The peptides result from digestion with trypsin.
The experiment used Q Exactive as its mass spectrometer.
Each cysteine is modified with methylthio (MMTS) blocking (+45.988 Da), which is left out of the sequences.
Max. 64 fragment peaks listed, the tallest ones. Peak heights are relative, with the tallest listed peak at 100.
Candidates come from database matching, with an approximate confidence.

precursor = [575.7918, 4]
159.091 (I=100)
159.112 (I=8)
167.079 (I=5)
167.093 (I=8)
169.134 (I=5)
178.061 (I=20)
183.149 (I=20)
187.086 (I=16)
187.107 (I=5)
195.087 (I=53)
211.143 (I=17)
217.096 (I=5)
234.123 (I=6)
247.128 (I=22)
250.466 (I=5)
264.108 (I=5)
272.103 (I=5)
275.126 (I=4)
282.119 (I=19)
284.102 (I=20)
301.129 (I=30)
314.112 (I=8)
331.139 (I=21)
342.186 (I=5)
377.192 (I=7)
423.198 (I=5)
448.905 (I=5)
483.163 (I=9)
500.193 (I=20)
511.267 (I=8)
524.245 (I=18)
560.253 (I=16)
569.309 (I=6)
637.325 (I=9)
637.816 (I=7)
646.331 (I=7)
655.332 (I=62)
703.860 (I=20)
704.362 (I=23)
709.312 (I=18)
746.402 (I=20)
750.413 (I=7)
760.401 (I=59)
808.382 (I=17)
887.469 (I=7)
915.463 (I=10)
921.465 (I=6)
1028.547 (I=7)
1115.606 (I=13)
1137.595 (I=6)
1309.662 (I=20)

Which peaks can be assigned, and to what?
- y2 +VE, 247.128
- b2 +GH, 195.087
- b3 +S, 282.119
- b5 +IE, 524.245
- b6 +L, 637.325
- b7 +I, 750.413
- b8 +H, 887.469
- b9+++ +H, 342.186
- b10++ +L, 569.309
- b12 +GD, 1309.662
- b12++, 655.332
- b13++ +P, 703.860
- b14++ +L, 760.401
- b3-H2O, 264.108
- b4-H2O, 377.192
- b12-H2O++, 646.331
- a2, 167.093
- int SV-CO, 159.112
- int PL-CO, 183.149
- int SV, 187.107
- int PL, 211.143
- int HH, 275.126
- int WN, 301.129
- int HLGD, 423.198
- int PLWN, 511.267
- immonium W, 159.091
- b13++ M+1, 704.362

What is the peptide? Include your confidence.
GHSIELIHHLGDPLWNFSVE 0.99

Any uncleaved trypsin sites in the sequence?
No, none.

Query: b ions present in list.
b2, b3, b5, b6, b7, b8, b9, b10, b12, b13 and b14.

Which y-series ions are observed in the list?
y2.

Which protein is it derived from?
Translation machinery-associated protein 20 (TMA20, P89886), residues 162 to 181.